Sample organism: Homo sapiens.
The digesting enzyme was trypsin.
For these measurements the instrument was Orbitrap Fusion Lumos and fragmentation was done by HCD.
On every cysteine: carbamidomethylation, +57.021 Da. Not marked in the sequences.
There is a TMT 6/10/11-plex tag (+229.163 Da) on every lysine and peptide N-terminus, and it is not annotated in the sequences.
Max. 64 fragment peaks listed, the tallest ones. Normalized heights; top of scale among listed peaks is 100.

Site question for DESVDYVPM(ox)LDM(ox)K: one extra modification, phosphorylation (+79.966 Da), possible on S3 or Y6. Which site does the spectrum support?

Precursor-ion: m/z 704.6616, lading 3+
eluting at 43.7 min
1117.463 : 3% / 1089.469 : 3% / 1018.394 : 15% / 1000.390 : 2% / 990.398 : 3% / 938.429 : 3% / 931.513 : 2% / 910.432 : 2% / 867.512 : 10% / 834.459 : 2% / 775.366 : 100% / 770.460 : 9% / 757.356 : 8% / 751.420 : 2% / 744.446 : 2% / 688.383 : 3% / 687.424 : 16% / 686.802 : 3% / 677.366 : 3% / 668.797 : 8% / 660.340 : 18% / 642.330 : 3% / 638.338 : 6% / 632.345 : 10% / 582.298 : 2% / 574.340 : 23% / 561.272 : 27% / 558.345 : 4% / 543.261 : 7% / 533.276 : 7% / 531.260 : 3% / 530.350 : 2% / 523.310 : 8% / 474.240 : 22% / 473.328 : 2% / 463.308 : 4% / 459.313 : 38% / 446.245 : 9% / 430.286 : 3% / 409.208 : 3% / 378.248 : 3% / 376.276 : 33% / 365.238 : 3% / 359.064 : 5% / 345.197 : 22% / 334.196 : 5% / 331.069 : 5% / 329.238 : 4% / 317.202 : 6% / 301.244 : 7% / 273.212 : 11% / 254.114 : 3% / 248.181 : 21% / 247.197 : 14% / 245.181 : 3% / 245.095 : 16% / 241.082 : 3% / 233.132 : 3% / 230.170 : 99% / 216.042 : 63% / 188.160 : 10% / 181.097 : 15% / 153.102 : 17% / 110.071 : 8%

Y6 is the modified position, so the peptide reads DESVDY(ph)VPM(ox)LDM(ox)K. The assignment to Y6 agrees with b3 at 561.272, b4 at 660.340 and b5 at 775.366, while the assignment to S3 does not.

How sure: almost certain, 99%
Fragment assignments:
  775.366 b5
  230.170 whole tag
  216.042 imm Y(ph)
  459.313 y2-CH4SO
  376.276 y1
  561.272 b3
  574.340 y3-CH4SO
  345.197 b1
  474.240 b2
  660.340 b4
  687.424 y4-CH4SO
  1018.394 b6
  632.345 a4
  446.245 a2
  757.356 b5-H2O
  523.310 y2
  543.261 b3-H2O
  533.276 a3
  638.338 y3
  317.202 a1
  990.398 a6
  642.330 b4-H2O
  1117.463 b7
  1089.469 a7
  751.420 y4
  1000.390 b6-H2O
  834.459 y5-CH4SO
  931.513 y6-CH4SO